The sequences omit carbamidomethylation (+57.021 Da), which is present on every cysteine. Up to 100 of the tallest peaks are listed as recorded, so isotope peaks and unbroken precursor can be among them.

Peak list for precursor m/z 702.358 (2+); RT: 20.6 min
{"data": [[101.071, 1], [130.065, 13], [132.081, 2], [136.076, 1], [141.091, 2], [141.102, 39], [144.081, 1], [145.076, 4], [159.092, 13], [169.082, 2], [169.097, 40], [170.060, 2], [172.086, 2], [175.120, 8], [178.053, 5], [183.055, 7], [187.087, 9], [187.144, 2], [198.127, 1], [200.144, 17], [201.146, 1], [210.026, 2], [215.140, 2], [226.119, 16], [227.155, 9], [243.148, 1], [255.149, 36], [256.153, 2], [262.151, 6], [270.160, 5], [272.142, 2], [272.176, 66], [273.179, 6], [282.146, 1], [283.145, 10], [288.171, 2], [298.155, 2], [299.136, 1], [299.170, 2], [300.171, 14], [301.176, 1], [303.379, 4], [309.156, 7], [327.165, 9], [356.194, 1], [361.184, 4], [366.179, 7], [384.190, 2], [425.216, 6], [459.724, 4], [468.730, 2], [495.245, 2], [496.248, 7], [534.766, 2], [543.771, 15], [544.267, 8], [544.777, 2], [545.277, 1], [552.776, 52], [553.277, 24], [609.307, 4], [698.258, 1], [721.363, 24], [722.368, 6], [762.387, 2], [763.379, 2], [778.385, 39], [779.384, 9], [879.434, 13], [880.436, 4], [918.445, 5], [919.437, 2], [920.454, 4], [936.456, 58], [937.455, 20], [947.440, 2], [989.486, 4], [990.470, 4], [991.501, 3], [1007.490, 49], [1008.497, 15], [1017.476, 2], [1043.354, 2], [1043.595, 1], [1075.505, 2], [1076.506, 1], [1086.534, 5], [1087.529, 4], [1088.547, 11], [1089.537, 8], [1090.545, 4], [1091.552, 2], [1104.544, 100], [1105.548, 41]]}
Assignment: no peptide assigned

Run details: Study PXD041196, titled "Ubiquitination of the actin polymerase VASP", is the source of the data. The sample originates from Homo sapiens. The sample: strain: HEK293; material: immunoprecipitated Myc-VASP gel band; genotype: overexpression of Myc-tagged human VASP; treatment: MG-132; dose: 10 µM; time: 1 h; extract: Myc immunoprecipitation. Digestion protease: trypsin. How were the spectra acquired? On Q Exactive HF, using HCD.